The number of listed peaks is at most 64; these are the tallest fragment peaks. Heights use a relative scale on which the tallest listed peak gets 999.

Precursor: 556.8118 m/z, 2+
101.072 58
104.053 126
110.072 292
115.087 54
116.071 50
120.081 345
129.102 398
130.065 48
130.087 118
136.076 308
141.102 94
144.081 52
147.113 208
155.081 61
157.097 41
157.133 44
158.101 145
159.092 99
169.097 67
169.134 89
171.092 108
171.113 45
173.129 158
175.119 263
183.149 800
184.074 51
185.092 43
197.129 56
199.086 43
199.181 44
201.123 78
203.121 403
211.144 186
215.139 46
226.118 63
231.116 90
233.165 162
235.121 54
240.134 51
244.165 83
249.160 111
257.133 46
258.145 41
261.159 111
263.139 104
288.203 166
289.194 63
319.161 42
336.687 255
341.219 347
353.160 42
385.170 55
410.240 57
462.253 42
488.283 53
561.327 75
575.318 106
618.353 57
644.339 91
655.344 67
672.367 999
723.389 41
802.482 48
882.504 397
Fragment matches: y1 +R = 175.119, y2 +L = 288.203, y4 +AE = 488.283, y5 +S = 575.318, y6 +P = 672.367, y6^2 = 336.687, y8 +PI = 882.504, b2 +MV = 231.116, y6-17 = 655.344, a2 = 203.121, internal PSAE = 385.170, M immonium = 104.053
Peptide matches:
- MVPIPSAELR	high
Monoisotopic mass: 1111.6060 Da
Precursor error: +2.8 ppm
Matched intensity: 33%
Organism: Neurospora crassa
Neutral mass: 1111.609 Da

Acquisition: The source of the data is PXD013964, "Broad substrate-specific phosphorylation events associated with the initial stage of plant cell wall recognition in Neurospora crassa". Origin (species): Neurospora crassa. The sample: strain: FGSC 2489; genotype: wild type; medium: Vogel's salts, pre-grown on 2% sucrose; treatment: glucomannodextrins; dose: 2 mM; time: 2 minute. Protease used: trypsin. For these measurements the instrument was Q Exactive.